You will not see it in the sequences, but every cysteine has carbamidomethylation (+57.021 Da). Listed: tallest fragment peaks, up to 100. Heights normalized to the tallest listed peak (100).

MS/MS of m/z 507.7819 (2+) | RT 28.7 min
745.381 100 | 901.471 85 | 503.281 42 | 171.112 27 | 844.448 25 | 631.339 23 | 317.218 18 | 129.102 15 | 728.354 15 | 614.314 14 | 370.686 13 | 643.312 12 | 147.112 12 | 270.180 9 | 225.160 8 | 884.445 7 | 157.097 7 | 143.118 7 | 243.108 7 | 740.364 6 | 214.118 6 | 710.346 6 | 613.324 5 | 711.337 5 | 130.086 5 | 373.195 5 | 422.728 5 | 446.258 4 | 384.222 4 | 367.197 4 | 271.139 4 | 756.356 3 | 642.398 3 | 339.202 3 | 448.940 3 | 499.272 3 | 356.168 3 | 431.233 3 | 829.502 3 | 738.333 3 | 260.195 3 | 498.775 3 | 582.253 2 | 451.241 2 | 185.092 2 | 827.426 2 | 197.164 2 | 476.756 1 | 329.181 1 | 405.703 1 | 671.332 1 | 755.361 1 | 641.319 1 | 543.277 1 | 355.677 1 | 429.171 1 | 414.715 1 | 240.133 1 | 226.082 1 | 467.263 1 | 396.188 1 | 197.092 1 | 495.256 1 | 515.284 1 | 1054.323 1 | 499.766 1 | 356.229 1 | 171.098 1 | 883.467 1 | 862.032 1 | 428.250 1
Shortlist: {"LGVNQGEGLK": 0.50, "IGVNQGEGLK": 0.50}
These differ only by I and L, which have the same mass.
Neutral mass: 1013.549 Da
Interpreted peaks (first sequence):
y1: 147.112
y2: 260.195
y3: 317.218
y4: 446.258
y5: 503.281
y6: 631.339
y7: 745.381
y7^2: 373.195
y8: 844.448
y8^2: 422.728
y9: 901.471
y9^2: 451.241
b2: 171.112
b3: 270.180
b4: 384.222
b8: 755.361
y1-18: 129.102
y1-17: 130.086
y4-18: 428.250
y6-18: 613.324
y6-17: 614.314
y7-17: 728.354
y8-17: 827.426
y9-18: 883.467
y9-17: 884.445
b4-17: 367.197
b5-17: 495.256
b8-17: 738.333
a2: 143.118
a4: 356.229
p-18^2: 498.775
p-17^2: 499.272
GV internal: 157.097
VN internal: 214.118
NQ internal: 243.108
GVN internal: 271.139
NQGE internal: 429.171

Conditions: Sample organism: Homo sapiens. Fragment ions were generated by HCD.